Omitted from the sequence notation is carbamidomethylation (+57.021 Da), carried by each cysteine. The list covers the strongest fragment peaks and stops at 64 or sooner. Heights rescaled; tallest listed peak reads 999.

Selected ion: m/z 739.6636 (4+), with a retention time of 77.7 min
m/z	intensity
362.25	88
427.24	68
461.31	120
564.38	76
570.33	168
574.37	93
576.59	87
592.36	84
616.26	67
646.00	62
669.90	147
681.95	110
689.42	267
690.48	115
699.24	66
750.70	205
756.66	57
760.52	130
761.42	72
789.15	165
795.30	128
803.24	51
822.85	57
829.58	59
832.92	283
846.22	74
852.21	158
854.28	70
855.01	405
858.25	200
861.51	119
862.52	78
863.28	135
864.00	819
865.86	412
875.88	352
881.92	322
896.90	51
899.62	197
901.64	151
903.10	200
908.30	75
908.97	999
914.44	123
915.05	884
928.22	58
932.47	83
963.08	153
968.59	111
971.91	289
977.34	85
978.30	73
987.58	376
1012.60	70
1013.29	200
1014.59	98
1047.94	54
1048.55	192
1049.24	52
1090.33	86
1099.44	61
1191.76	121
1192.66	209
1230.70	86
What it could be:
  TIVASTTKVISEPAPRVTTAATADIVTNK | 99%
Modifications: none
Molecular formula: C128H223N35O44
Calculated monoisotopic mass: 2954.6288 Da
Organism: Schizosaccharomyces pombe
Precursor neutral mass: 2954.625 Da
Residues whose order the peaks leave open: T1-V3, A4-T6, T7-V9, P13-V17, T27-K29
Fragment ions:
| m/z | ion |
|---|---|
| 362.25 | y3 |
| 461.31 | y4 |
| 574.37 | y5 |
| 689.42 | y6 |
| 690.48 | y6 isotope |
| 760.52 | y7 |
| 761.42 | y7 isotope |
| 861.51 | y8 |
| 862.52 | y8 isotope |
| 863.28 | y17++ |
| 865.86 | b26+++ |
| 875.88 | b17++ |
| 881.92 | y26+++ |
| 901.64 | b9 |
| 928.22 | y18++ |
| 932.47 | y9 |
| 971.91 | y19++ |
| 977.34 | b19++ |
| 1012.60 | b20++ |
| 1014.59 | b10 |
| 1048.55 | b21++ |
| 1191.76 | b24++ |
| 1192.66 | y23++ |
| 1230.70 | b12 |

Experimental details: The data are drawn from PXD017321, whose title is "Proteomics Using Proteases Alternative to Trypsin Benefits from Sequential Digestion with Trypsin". The sample material stems from Schizosaccharomyces pombe OY26. Sample conditions: strain: oy26; material: whole cell lysate; extract: in-gel digest with GluC. Cleaved with Glu-C. Note that the data were acquired on LTQ Orbitrap Elite with CID fragmentation. Fragments were measured at unit resolution, so match them within 0.5 m/z.